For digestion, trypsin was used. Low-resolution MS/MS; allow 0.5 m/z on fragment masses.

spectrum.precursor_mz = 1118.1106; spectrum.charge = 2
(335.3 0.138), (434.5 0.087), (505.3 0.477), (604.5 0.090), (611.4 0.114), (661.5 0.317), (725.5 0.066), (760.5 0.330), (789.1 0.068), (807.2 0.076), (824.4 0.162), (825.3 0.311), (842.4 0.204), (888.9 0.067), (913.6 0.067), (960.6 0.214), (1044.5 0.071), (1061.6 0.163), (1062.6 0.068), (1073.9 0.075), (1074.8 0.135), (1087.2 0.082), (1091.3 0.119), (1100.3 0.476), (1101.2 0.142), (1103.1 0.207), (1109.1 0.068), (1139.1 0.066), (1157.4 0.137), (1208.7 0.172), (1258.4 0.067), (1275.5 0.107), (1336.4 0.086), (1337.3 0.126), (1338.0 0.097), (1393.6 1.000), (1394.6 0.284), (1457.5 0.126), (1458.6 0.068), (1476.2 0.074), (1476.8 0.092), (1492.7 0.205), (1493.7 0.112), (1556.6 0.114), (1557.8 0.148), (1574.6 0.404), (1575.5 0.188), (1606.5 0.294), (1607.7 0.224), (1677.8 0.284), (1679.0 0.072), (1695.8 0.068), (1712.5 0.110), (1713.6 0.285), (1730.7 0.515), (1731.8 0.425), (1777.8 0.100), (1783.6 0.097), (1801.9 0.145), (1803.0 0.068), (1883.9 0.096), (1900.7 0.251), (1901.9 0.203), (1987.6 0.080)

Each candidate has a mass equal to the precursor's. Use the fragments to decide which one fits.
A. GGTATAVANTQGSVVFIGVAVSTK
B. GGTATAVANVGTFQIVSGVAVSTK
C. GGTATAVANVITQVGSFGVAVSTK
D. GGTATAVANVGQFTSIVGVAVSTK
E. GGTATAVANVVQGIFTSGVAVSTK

Candidate D.

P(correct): 0.90
Matched peaks: y14 (1393.6), b19 (1730.7), y5 (505.3), b19 isotope (1731.8), b17 (1574.6), y8 (760.5), y7 (661.5), b10-NH3 (825.3), y14 isotope (1394.6), y17 (1677.8), b21 (1900.7), y10 (960.6), y15 (1492.7), b10 (842.4), b21 isotope (1901.9), b17 isotope (1575.5), y12 (1208.7), y11 (1061.6), b10-H2O (824.4), b17-NH3 (1557.8), b20 (1801.9), y3 (335.3), b13-NH3 (1157.4), b8-H2O (611.4), b17-H2O (1556.6), y15 isotope (1493.7), b14 (1275.5), b21-NH3 (1883.9), y6 (604.5), y17 isotope (1679.0), y11-NH3 (1044.5), y11 isotope (1062.6), precursor-H2O 2+ (1109.1), b20 isotope (1803.0), y18 2+ (888.9), b14-NH3 (1258.4)